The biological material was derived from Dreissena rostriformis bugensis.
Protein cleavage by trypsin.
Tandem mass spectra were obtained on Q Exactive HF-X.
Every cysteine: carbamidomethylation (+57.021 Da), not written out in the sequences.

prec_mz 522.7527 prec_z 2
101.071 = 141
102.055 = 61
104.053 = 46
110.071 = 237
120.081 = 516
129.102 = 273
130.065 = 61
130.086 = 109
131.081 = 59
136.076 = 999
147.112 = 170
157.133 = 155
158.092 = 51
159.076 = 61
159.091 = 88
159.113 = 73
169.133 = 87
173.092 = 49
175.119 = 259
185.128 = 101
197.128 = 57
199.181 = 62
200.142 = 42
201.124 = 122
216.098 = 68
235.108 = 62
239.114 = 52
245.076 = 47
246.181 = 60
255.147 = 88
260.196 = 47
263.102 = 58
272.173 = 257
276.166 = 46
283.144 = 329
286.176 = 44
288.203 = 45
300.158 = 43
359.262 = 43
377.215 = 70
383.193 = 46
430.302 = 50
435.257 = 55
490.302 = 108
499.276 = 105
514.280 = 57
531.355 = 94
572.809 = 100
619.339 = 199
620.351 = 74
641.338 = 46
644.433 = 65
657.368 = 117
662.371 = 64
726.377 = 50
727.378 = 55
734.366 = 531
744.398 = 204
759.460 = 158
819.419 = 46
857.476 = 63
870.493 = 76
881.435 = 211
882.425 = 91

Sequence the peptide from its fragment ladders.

Precursor at m/z 522.7527 and 2+, hence neutral mass 1043.491 Da.

y series, read from the C-terminus, beginning at water plus a proton (19.018):
y1 175.119: +156.101 = R
y2 276.166: +101.047 = T
y3 377.215: +101.049 = T
y4 490.302: +113.087 = L/I
y5 619.339: +129.037 = E
y6 734.366: +115.027 = D
y7 881.435: +147.069 = F
Going from the last y ion to the whole peptide (MH+): 163.06 = Y

The peptide that matches is YFDELTTR, with a calculated mass of 1043.492 Da. Caveat: nothing in these steps tells L from I.

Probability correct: 0.99
What each peak is:
y1 175.12
y2 276.17
y3 377.22
y4 490.30
y5 619.34
y6 734.37
y7 881.44
y1-NH3 158.09
a2 283.14
int(FD-CO) 235.11
int(DE) 245.08
int(FD) 263.10
E immonium 102.06
F immonium 120.08
Y immonium 136.08